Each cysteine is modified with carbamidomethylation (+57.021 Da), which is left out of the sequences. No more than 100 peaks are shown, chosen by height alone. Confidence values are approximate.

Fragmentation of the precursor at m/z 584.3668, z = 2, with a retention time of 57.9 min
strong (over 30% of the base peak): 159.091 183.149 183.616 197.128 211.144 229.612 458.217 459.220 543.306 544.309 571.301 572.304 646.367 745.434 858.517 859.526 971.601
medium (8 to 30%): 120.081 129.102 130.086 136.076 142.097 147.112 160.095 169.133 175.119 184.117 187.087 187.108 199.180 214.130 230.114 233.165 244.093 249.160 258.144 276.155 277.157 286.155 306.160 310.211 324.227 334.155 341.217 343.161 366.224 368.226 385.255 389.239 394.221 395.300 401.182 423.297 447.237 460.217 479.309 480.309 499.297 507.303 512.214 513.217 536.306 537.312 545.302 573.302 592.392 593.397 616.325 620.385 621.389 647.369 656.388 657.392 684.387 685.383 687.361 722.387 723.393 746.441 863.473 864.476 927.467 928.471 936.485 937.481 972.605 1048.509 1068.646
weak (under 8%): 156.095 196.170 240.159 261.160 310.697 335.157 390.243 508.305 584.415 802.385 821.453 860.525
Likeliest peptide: VPIIVFNPLR [confident, 99%]
Chemical formula: C57H94N14O12 | Theoretical neutral mass: 1166.7176 Da | Precursor error: +1.3 ppm | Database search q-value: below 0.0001 | Observed mass: 1166.719 Da | Residues whose order the peaks leave open: P8-L9
Peak assignments: 175.119 (y1), 385.255 (y3), 499.297 (y4), 646.367 (y5), 745.434 (y6), 858.517 (y7), 971.601 (y8), 1068.646 (y9), 197.128 (b2), 310.211 (b3), 423.297 (b4), 368.226 (y3-17), 169.133 (a2), 395.300 (a4), 324.227 (int PII), 120.081 (imm. F), 647.369 (y5 iso1), 746.441 (y6 iso1), 859.526 (y7 iso1), 860.525 (y7 iso2), 972.605 (y8 iso1)

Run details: Cleaved with trypsin. Spectra from Q Exactive, fragmentation method HCD.